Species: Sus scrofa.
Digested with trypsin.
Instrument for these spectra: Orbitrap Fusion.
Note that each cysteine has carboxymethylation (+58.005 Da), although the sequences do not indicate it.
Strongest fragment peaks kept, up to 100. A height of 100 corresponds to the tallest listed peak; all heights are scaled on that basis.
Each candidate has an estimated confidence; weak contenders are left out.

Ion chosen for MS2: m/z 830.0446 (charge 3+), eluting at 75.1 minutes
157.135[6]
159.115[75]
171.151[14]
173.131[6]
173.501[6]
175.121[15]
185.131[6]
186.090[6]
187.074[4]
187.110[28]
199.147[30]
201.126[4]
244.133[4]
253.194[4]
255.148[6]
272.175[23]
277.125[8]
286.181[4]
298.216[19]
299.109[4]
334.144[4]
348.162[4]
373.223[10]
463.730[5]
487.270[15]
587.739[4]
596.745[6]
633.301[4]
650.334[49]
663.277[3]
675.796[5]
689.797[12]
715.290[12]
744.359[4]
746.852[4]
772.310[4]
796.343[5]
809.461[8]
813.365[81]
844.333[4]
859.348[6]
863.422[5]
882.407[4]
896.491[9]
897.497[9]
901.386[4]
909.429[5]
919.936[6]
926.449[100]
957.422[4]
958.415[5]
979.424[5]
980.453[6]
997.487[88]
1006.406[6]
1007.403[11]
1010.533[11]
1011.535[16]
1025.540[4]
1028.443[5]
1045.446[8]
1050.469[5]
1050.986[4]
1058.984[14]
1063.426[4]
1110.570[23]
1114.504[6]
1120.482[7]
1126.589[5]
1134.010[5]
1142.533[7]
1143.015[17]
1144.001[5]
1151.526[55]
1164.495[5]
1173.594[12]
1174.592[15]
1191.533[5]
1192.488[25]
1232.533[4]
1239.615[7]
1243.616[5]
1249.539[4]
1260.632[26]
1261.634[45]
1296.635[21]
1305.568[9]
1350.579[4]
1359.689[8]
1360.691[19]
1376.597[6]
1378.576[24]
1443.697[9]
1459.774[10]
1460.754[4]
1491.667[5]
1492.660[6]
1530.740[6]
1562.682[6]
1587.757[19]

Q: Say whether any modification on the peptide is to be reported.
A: Yes, this peptide carries dioxidation on M17.

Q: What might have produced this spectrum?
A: SVGQYDNHGSFGELALM[Dioxidation]YNTPR, 90%

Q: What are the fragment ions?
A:
926.449  y7
997.487  y8
813.365  y6
159.115  a2
1151.526  y20(2+)
650.334  y5
187.110  b2
1378.576  b13
272.175  y2
1110.570  y9
1296.635  y11
298.216  int LAL
1587.757  y14
1143.015  y20-17(2+)
487.270  y4
175.121  y1
1058.984  y18(2+)
689.797  b13(2+)
373.223  y3
1443.697  y12
277.125  int LM[Dioxidation]
1045.446  b10
1239.615  y10
1142.533  y20-18(2+)
1562.682  b15
1114.504  y19-17(2+)
919.936  y16(2+)
185.131  int LA
186.090  int GQ
157.135  int LA-28
980.453  y8-17
1530.740  y13
255.148  y2-17
1492.660  b14 13C
958.415  b9
796.343  y6-17
909.429  y7-17
463.730  y7(2+)
1050.469  y18-17(2+)
1491.667  b14
348.162  int ALM[Dioxidation]
334.144  int FGE
187.074  int GE
901.386  b8
244.133  b3
633.301  y5-17
1350.579  a13
1249.539  b12

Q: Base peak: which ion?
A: Peak m/z 926.449 -> y7: the last 7 residues (LMYNTPR), charge 1+.

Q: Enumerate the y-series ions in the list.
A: y1, y2, y3, y4, y5, y6, y7, y8, y9, y10, y11, y12, y13, y14, y16, y18 and y20.

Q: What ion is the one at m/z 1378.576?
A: The signal at m/z 1378.576 is annotated b13: the first 13 residues (SVGQYDNHGSFGE), charge 1+.